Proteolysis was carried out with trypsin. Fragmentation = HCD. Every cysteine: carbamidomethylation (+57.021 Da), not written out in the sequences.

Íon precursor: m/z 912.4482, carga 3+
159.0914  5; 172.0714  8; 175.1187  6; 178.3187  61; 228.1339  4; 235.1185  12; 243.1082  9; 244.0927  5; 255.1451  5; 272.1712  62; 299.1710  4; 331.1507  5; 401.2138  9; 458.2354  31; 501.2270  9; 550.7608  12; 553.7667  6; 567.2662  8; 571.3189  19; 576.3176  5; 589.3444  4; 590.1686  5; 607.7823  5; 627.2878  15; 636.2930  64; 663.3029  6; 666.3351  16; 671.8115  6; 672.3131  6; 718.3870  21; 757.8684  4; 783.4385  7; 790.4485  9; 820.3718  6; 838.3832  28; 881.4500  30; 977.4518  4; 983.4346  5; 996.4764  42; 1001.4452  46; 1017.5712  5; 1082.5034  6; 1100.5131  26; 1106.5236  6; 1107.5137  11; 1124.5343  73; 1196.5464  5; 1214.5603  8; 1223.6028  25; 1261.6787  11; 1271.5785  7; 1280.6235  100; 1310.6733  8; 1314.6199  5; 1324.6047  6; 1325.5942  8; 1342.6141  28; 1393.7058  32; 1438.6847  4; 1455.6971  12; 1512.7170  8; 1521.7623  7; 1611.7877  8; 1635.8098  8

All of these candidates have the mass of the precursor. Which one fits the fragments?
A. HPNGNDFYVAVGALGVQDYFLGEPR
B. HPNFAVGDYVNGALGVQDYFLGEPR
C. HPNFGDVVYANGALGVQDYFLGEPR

The peptide is HPNFAVGDYVNGALGVQDYFLGEPR (B). Matched b and y fragment ions: 23 for A, 31 for B and 26 for C.

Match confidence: very high, 99%
Matched peaks:
y11	1280.6235
y9	1124.5343
b12++	636.2930
y2	272.1712
b9	1001.4452
y8	996.4764
y12	1393.7058
y4	458.2354
y7	881.4500
b8	838.3832
b13	1342.6141
b10	1100.5131
y10	1223.6028
y6	718.3870
y5	571.3189
b6	666.3351
b12-H2O++	627.2878
b2	235.1185
b14	1455.6971
b10++	550.7608
y9-NH3	1107.5137
y3	401.2138
internal NGA	243.1082
b9++	501.2270
b5	567.2662
b13-NH3	1325.5942
internal NG	172.0714
y15	1635.8098
b15	1512.7170
b11	1214.5603
b16	1611.7877
b12	1271.5785
y14	1521.7623
b13++ isotope	672.3131
y9-H2O++	553.7667
b13++	671.8115
b8-H2O	820.3718
b10-H2O	1082.5034
y1	175.1187
b13-H2O	1324.6047
b13-NH3++	663.3029
y9-H2O	1106.5236
b9-H2O	983.4346
a13	1314.6199
internal QD	244.0927
y2-NH3	255.1451
b11++	607.7823
b11-H2O	1196.5464
b3-H2O	331.1507
internal GALG	299.1710
b14-NH3	1438.6847
internal VQ	228.1339
Probable second peptide in the scan: APSVFPLAPCCGDTPSSTVTLGCLVK, charge 3, m/z 912.12; its peaks: y5 576.3176, b8 783.4385, y7 790.4485, y12 1261.6787